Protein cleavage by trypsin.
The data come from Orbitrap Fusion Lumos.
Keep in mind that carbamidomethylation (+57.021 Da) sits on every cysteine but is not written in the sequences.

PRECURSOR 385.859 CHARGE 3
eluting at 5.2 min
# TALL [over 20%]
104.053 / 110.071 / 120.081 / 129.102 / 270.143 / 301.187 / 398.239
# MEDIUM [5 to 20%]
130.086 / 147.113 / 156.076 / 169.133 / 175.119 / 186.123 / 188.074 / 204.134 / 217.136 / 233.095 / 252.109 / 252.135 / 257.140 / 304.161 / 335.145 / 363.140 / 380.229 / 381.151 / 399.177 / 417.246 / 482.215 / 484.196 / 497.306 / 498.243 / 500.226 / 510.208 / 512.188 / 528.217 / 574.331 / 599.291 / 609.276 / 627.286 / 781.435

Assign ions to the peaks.
147.11,y1 +K
204.13,y2 +G
301.19,y3 +P
398.24,y4 +P
497.31,y5 +V
781.44,y7 +HF
512.19,b5
129.10,y1-H2O
130.09,y1-NH3
186.12,y2-H2O
380.23,y4-H2O
233.10,a2
484.20,a5
252.11,internal GGH
252.14,internal PPG
381.15,internal EGGH
399.18,internal GGHF
104.05,imm. M
110.07,imm. H
120.08,imm. F

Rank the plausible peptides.
MEGGHFVPPGK, secure, 99%

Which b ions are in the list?
b5.